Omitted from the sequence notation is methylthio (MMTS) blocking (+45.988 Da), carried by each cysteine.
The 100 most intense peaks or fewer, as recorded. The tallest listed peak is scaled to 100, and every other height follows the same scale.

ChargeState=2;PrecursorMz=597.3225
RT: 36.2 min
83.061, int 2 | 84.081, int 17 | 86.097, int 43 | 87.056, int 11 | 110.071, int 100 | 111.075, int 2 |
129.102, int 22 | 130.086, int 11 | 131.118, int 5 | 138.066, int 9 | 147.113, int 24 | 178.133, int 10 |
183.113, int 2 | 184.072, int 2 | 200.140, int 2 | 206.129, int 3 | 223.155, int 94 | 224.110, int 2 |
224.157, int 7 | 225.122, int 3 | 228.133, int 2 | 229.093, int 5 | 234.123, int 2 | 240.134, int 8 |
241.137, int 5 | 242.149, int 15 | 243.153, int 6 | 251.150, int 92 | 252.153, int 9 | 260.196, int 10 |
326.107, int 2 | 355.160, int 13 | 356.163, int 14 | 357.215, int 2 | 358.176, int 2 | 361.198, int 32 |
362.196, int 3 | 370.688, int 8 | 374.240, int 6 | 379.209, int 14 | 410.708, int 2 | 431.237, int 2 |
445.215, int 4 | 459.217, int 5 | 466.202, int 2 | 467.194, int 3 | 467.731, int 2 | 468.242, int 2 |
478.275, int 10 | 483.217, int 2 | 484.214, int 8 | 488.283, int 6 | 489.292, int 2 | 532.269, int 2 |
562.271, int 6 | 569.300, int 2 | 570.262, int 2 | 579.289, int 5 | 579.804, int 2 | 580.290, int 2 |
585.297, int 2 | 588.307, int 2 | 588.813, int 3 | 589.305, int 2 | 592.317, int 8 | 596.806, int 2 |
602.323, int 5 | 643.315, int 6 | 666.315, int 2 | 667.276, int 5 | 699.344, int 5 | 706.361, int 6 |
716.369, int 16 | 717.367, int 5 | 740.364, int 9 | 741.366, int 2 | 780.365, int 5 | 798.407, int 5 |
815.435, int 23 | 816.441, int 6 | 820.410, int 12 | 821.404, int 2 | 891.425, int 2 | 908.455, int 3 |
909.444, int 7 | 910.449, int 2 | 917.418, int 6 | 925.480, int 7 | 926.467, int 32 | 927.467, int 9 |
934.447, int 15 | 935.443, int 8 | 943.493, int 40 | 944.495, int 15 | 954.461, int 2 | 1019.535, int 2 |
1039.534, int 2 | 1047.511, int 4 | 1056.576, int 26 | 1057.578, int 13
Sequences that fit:
1. HLQVNNNNLK [99%]
PTMs: none; Molecular formula: C50H84N18O16; Monoisotopic mass: 1192.6313 Da; Precursor error: -0.7 ppm; Explained intensity: 79%; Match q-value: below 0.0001; From protein: Uncharacterized protein YHR097C (YHR097C, P38809); Measured neutral mass: 1192.630 Da; Residues whose order the peaks leave open: none
Peak identities: [(147.113, "y1"), (260.196, "y2"), (374.240, "y3"), (488.283, "y4"), (602.323, "y5"), (716.369, "y6"), (815.435, "y7"), (943.493, "y8"), (1056.576, "y9"), (251.150, "b2"), (379.209, "b3"), (478.275, "b4"), (592.317, "b5"), (706.361, "b6"), (820.410, "b7"), (410.708, "b7++"), (934.447, "b8"), (467.731, "b8++"), (129.102, "y1-H2O"), (130.086, "y1-NH3"), (357.215, "y3-NH3"), (585.297, "y5-NH3"), (699.344, "y6-NH3"), (798.407, "y7-NH3"), (926.467, "y8-NH3"), (361.198, "b3-H2O"), (917.418, "b8-NH3"), (459.217, "b8-NH3++"), (223.155, "a2"), (588.813, "precursor-NH3++"), (200.140, "int(QV-CO)"), (228.133, "int(QV)"), (229.093, "int(NN)"), (242.149, "int(LQ)"), (84.081, "imm(K-NH3)"), (86.097, "imm(L/I)"), (87.056, "imm(N)"), (110.071, "imm(H)"), (111.075, "imm(H) iso1"), (224.157, "a2 iso1"), (252.153, "b2 iso1"), (717.367, "y6 iso1"), (816.441, "y7 iso1"), (927.467, "y8-NH3 iso1"), (935.443, "b8 iso1"), (944.495, "y8 iso1"), (1057.578, "y9 iso1")]

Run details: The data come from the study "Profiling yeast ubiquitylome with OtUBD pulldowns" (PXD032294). The sample derives from Saccharomyces cerevisiae. Experimental condition: material: whole cell lysate, affinity pulldown eluate; medium: YPD; time: mid-exponential phase. Digested with trypsin. Data were collected on Q Exactive.